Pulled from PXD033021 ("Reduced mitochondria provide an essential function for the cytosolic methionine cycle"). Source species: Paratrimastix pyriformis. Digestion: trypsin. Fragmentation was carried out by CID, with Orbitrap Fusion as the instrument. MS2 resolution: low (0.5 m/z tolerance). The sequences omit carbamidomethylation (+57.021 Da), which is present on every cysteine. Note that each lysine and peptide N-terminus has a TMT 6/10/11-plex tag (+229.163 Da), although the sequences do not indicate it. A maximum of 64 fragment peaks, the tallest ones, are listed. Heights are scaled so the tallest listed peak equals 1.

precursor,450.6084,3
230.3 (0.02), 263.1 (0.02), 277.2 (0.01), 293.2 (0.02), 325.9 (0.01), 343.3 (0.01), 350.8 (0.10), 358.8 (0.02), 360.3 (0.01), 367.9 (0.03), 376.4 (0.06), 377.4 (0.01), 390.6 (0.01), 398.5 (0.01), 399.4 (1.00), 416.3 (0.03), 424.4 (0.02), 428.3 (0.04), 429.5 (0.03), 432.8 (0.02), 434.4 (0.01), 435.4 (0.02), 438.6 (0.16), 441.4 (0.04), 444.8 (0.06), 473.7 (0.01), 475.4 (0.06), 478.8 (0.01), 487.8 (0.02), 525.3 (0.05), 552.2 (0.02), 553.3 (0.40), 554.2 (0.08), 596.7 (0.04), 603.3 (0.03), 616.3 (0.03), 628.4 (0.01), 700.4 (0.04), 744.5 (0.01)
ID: WHPPQVK, secure
PTMs: only the fixed ones
Bond coverage: 6 of 6
From protein: Calnexin (PAPYR_413, A0ABQ8UVM9)
Residues whose order the peaks leave open: none
Fragment assignments: 350.8: y4(2+), 376.4: y1, 377.4: y1 isotope, 399.4: y5(2+), 416.3: b1, 438.6: b5(2+), 444.8: precursor-H2O(3+), 475.4: y2, 487.8: b6(2+), 525.3: a2, 553.3: b2, 554.2: b2 isotope, 603.3: y3, 700.4: y4